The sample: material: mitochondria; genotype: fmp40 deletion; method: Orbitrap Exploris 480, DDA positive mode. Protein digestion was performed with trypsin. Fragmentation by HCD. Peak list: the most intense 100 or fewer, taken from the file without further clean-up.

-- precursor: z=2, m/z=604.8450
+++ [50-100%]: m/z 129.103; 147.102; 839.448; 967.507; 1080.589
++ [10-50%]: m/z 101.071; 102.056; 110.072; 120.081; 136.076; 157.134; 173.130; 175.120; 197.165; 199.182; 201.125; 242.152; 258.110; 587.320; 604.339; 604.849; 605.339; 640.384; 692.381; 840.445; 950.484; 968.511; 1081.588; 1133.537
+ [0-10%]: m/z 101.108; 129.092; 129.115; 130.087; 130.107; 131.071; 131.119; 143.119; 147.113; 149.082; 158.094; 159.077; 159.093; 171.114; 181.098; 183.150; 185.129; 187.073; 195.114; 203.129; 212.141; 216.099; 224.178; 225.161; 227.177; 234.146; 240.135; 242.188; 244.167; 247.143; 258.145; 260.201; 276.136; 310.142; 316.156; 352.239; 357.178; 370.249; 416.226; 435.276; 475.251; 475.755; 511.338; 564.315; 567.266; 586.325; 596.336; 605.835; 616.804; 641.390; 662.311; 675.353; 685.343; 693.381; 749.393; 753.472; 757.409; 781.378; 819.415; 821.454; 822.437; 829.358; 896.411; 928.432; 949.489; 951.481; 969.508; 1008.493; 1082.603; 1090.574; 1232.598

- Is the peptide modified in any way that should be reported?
  No modifications to list.

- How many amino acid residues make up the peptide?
  The peptide has 9 residues.

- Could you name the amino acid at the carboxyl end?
  R (arginine).

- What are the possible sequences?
  KLQFQEFLR
Confidence in the match: almost certain

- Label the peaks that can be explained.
  175.120 y1 +R; 435.276 y3 +FL; 564.315 y4 +E; 692.381 y5 +Q; 839.448 y6 +F; 967.507 y7 +Q; 1080.589 y8 +L; 242.188 b2 +KL; 370.249 b3 +Q; 158.094 y1-NH3; 675.353 y5-NH3; 949.489 y7-H2O; 950.484 y7-NH3; 475.251 y7-H2O 2+; 224.178 b2-H2O; 225.161 b2-NH3; 352.239 b3-H2O; 101.108 a1; 596.336 precursor-NH3 2+; 604.849 precursor 2+; 101.071 imm Q; 102.056 imm E; 120.081 imm F; 129.115 imm R; 475.755 y7-H2O 2+ 13C; 693.381 y5 13C; 840.445 y6 13C; 951.481 y7-NH3 13C; 968.511 y7 13C; 969.508 y7 13C2; 1081.588 y8 13C